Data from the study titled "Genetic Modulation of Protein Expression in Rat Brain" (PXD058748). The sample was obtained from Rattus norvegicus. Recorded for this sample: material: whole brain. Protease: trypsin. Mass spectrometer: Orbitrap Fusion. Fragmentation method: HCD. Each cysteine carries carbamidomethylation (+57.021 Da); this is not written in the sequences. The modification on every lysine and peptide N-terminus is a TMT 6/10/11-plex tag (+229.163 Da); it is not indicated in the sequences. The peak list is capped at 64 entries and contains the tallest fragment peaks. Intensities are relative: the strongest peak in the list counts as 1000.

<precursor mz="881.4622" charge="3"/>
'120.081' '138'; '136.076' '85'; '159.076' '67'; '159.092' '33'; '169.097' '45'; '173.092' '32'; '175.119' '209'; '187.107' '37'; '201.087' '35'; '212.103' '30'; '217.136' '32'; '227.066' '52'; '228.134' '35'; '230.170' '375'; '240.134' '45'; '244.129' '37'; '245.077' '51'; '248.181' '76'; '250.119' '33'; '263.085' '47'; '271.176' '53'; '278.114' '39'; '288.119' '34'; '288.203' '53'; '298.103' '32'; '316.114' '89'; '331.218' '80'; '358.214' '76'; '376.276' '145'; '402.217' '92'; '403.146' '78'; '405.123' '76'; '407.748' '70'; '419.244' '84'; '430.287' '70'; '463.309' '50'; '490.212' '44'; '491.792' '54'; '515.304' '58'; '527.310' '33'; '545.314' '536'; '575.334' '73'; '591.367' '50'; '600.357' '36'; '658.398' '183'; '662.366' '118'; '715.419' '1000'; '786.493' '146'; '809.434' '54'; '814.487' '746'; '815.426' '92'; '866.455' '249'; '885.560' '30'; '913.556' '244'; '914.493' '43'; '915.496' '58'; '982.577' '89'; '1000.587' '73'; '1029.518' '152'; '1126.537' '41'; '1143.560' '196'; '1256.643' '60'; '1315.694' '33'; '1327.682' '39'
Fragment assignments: 175.12 y1 | 288.20 y2 | 419.24 y3 | 575.33 y5 | 662.37 y6 | 809.43 y7 | 866.46 y8 | 1029.52 y9 | 1143.56 y10 | 1256.64 y11 | 1327.68 y12 | 331.22 b1 | 430.29 b2 | 545.31 b3 | 658.40 b4 | 715.42 b5 | 814.49 b6 | 913.56 b7 | 1000.59 b8 | 1315.69 b11 | 271.18 y2-NH3 | 402.22 y3-NH3 | 1126.54 y10-NH3 | 982.58 b8-H2O | 786.49 a6 | 885.56 a7 | 159.08 SA internal | 169.10 VS-H2O internal | 173.09 AE-CO internal | 187.11 VS internal | 201.09 AE internal | 227.07 ED-H2O internal | 228.13 LN internal | 244.13 SGV internal | 245.08 ED internal | 250.12 NY-CO internal | 278.11 NY internal | 288.12 SAE internal | 298.10 AED-H2O internal | 316.11 AED internal | 403.15 SAED internal | 120.08 imm. F | 136.08 imm. Y | 230.17 whole tag
Call: TVDIGVVSAEDALNYGFSGVMLR
Match confidence: confident
Mods: only the fixed ones | Explained intensity: 84% | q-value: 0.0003 | Precursor neutral mass: 2641.365 Da | Order not fixed by the main ion series: A9-D11, G19-V20